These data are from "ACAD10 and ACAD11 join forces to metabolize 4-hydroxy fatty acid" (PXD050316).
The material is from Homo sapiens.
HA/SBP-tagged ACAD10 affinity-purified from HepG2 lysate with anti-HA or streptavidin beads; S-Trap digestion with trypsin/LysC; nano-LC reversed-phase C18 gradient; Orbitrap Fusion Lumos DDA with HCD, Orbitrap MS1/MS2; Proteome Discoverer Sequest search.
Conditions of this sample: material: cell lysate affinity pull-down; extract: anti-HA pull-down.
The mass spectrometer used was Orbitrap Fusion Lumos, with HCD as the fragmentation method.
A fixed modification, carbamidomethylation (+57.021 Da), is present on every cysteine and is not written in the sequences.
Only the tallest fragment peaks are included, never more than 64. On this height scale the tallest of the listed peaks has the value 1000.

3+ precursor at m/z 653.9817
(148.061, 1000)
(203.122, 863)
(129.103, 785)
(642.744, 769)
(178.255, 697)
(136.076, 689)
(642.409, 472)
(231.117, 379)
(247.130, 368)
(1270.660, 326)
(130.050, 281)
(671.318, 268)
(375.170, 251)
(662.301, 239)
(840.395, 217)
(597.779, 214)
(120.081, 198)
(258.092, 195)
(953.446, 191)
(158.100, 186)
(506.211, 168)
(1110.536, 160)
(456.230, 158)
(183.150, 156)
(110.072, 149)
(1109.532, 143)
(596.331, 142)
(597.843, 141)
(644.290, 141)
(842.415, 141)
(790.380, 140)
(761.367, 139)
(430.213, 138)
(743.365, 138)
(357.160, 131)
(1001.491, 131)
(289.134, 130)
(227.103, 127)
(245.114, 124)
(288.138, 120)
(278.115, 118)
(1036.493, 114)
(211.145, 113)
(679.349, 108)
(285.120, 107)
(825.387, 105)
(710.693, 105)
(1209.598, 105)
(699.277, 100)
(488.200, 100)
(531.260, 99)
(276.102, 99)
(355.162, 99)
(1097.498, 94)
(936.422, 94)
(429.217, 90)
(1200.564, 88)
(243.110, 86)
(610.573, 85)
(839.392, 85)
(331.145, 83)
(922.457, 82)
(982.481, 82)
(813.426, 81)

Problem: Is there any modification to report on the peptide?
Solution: No, none.

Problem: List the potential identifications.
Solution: MVGSMVGVYNGKTFNQVE (0.99)

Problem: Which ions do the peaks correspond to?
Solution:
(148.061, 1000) y1
(203.122, 863) a2
(129.103, 785) unassigned
(642.744, 769) unassigned
(178.255, 697) unassigned
(136.076, 689) Y immonium
(642.409, 472) unassigned
(231.117, 379) b2
(247.130, 368) y2
(1270.660, 326) unassigned
(130.050, 281) y1-H2O
(671.318, 268) unassigned
(375.170, 251) b4
(662.301, 239) b7
(840.395, 217) unassigned
(597.779, 214) unassigned
(120.081, 198) F immonium
(258.092, 195) internal GSM-H2O
(953.446, 191) unassigned
(158.100, 186) unassigned
(506.211, 168) b5
(1110.536, 160) unassigned
(456.230, 158) unassigned
(183.150, 156) unassigned
(110.072, 149) unassigned
(1109.532, 143) unassigned
(596.331, 142) unassigned
(597.843, 141) unassigned
(644.290, 141) b7-H2O
(842.415, 141) unassigned
(790.380, 140) unassigned
(761.367, 139) b8
(430.213, 138) unassigned
(743.365, 138) b8-H2O
(357.160, 131) b4-H2O
(1001.491, 131) unassigned
(289.134, 130) unassigned
(227.103, 127) unassigned
(245.114, 124) unassigned
(288.138, 120) b3
(278.115, 118) unassigned
(1036.493, 114) unassigned
(211.145, 113) unassigned
(679.349, 108) unassigned
(285.120, 107) unassigned
(825.387, 105) unassigned
(710.693, 105) unassigned
(1209.598, 105) unassigned
(699.277, 100) unassigned
(488.200, 100) b5-H2O
(531.260, 99) unassigned
(276.102, 99) internal GSM
(355.162, 99) unassigned
(1097.498, 94) unassigned
(936.422, 94) unassigned
(429.217, 90) unassigned
(1200.564, 88) unassigned
(243.110, 86) unassigned
(610.573, 85) unassigned
(839.392, 85) unassigned
(331.145, 83) unassigned
(922.457, 82) y8
(982.481, 82) unassigned
(813.426, 81) unassigned

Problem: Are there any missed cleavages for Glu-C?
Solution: None present.

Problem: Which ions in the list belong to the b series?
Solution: b2, b3, b4, b5, b7 and b8.

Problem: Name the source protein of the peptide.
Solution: Small ribosomal subunit protein uS19 (RPS15, P62841), residues 89 to 106.

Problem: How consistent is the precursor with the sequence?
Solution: Against the calculated m/z of 653.9816, the error is +0.1 ppm.